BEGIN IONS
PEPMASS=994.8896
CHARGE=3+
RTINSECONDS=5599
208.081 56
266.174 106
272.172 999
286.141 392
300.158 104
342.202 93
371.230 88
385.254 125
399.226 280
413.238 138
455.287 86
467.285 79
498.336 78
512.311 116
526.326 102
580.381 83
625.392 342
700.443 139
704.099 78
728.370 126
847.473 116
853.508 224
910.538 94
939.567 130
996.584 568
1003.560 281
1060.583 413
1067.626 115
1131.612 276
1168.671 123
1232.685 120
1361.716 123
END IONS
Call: VADLLLLDVAPLSMGLETAGGVM[+15.9949]TTLIPR, tentative or VADILLLDVAPLSMGLETAGGVM[+15.9949]TTLIPR, tentative
The I/L forms fit the peaks equally well.
Fragment assignments for the first candidate:
y2	272.17
y3	385.25
y4	498.34
y6	700.44
y7	847.47
y9	1003.56
y10	1060.58
y11	1131.61
y12	1232.69
y13	1361.72
b3	286.14
b4	399.23
b5	512.31
b6	625.39
b8	853.51
y6-NH3²⁺	342.20
y9-CH4SO	939.57
y10-CH4SO	996.58
y11-CH4SO	1067.63
y12-CH4SO	1168.67
a4	371.23
internal ADL	300.16
internal ADLL	413.24
internal DLLL	455.29

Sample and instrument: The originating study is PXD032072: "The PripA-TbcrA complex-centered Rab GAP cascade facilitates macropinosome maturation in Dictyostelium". Species sampled: Dictyostelium discoideum. The protease used was trypsin. Fragmentation was carried out by HCD, with Q Exactive as the instrument.